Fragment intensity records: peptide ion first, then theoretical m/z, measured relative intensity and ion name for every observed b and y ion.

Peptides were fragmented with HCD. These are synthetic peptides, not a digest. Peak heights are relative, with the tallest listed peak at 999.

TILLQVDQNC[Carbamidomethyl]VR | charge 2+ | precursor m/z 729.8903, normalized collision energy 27
175.119	130	y1
215.139	969	b2
274.187	60	y2
328.223	999	b3
396.177	10	y6^2
434.218	80	y3
441.307	190	b4
509.740	150	y8^2
548.261	170	y4
566.282	160	y9^2
569.366	80	b5
622.824	160	y10^2
668.434	60	b6
676.320	250	y5
783.461	10	b7
791.346	779	y6
890.415	899	y7
1018.473	909	y8
1131.557	460	y9
1244.642	280	y10

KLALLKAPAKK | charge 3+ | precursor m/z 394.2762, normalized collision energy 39
147.113	812	y1
222.152	187	y4^2
242.186	250	b2
275.208	562	y2
313.223	125	b3
346.245	250	y3
426.307	312	b4
443.298	999	y4
514.335	375	y5
539.392	125	b5
642.430	187	y6
755.514	125	y7

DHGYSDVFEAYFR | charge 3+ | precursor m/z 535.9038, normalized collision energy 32
175.119	200	y1
253.093	280	b2
310.115	130	b3
322.187	210	y2
473.178	130	b4
485.251	400	y3
556.288	999	y4
560.210	110	b5
675.237	949	b6
685.330	829	y5
774.305	839	b7
832.399	400	y6
921.374	150	b8
1050.416	50	b9
1121.453	40	b10

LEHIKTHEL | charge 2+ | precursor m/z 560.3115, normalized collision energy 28
243.134	192	b2
380.193	269	b3
398.203	77	y3
430.243	154	b7^2
439.248	999	y7^2
493.277	77	b4
494.764	538	b8^2
499.251	77	y4
503.769	423	y8^2
627.346	230	y5
740.430	230	y6
859.478	77	b7
877.489	154	y7

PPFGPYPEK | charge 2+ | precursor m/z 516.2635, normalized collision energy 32
147.113	450	y1
195.113	70	b2
276.155	80	y2
317.166	30	y5^2
342.181	70	b3
373.208	679	y3
399.203	140	b4
419.211	20	y7^2
467.737	899	y8^2
496.255	60	b5
536.271	20	y4
633.324	140	y5
659.319	999	b6
690.346	579	y6
837.414	529	y7
885.414	440	b8
934.467	959	y8

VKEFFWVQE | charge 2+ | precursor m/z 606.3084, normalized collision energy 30
148.060	542	y1
228.171	210	b2
276.119	999	y2
357.213	148	b3
375.187	271	y3
419.218	259	b6^2
468.753	62	b7^2
504.282	197	b4
561.267	148	y4
651.350	333	b5
837.429	913	b6
936.498	567	b7
1064.556	148	b8
1112.541	62	y8

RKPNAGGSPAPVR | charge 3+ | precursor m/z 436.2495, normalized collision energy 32
175.119	160	y1
186.124	40	y3^2
248.653	20	b4^2
270.169	470	y5^2
274.187	10	y2
284.172	50	b5^2
285.203	60	b2
312.682	50	b6^2
313.685	30	y6^2
341.193	30	b7^2
370.706	50	y8^2
371.240	509	y3
384.709	70	b8^2
433.236	20	b9^2
442.277	240	y4
468.754	20	b10^2
496.299	80	b4
539.330	999	y5
567.336	30	b5
624.358	50	b6
626.362	110	y6
681.379	100	b7
683.383	170	y7
740.405	330	y8
768.411	120	b8
811.442	40	y9

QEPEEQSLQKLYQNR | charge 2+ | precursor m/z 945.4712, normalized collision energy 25
175.119	30	y1
258.108	60	b2
289.162	20	y2
417.220	60	y3
484.204	50	b4
580.284	120	y4
613.246	20	b5
639.352	20	y10^2
693.368	120	y5
703.873	40	y11^2
741.305	20	b6
816.921	999	y13^2
821.463	70	y6
881.442	30	y14^2
941.421	20	b8
949.521	80	y7
1062.605	30	y8
1069.480	20	b9
1149.637	80	y9
1277.696	80	y10
1310.659	30	b11
1406.739	20	y11
1473.722	10	b12
1632.834	80	y13

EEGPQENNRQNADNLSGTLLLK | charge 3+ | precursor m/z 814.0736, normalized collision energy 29
147.113	186	y1
187.144	23	y3^2
259.092	139	b2
260.197	209	y2
316.114	35	b3
373.281	128	y3
486.365	58	y4
541.225	23	b5
591.760	23	b10^2
644.434	314	y6
648.782	35	b11^2
684.300	35	b12^2
731.466	999	y7
741.814	35	b13^2
771.934	128	y14^2
798.835	46	b14^2
828.955	244	y15^2
844.550	279	y8
855.377	46	b15^2
885.977	662	y16^2
950.498	697	y17^2
958.593	360	y9
1014.527	209	y18^2
1063.053	209	y19^2
1073.620	360	y10
1091.012	46	b20^2
1091.564	558	y20^2
1144.657	151	y11
1147.554	35	b21^2
1258.700	70	y12
1367.594	23	b12

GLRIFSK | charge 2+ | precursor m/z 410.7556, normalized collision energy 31
147.113	789	y1
171.113	130	b2
234.145	619	y2
294.187	40	b5^2
327.214	699	b3
337.703	30	b6^2
381.213	120	y3
382.245	50	y6^2
440.298	450	b4
494.297	80	y4
587.366	999	b5
650.398	200	y5
674.398	859	b6

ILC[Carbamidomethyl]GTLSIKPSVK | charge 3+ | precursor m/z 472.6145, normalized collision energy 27
147.113	40	y1
227.175	120	b2
379.742	10	y7^2
387.206	20	b3
430.266	100	y4
436.284	20	y8^2
486.808	30	y9^2
515.319	160	y10^2
558.361	60	y5
595.334	999	y11^2
651.876	380	y12^2
671.445	40	y6
758.477	120	y7
871.561	60	y8
972.609	20	y9
1029.630	50	y10

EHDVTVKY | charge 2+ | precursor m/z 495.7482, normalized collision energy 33
182.081	559	y1
267.109	210	b2
310.176	999	y2
382.136	180	b3
405.211	60	b7^2
409.245	30	y3
431.227	80	y7^2
481.204	110	b4
510.292	40	y4
582.252	120	b5
609.361	30	y5
681.320	70	b6
724.388	80	y6
809.415	20	b7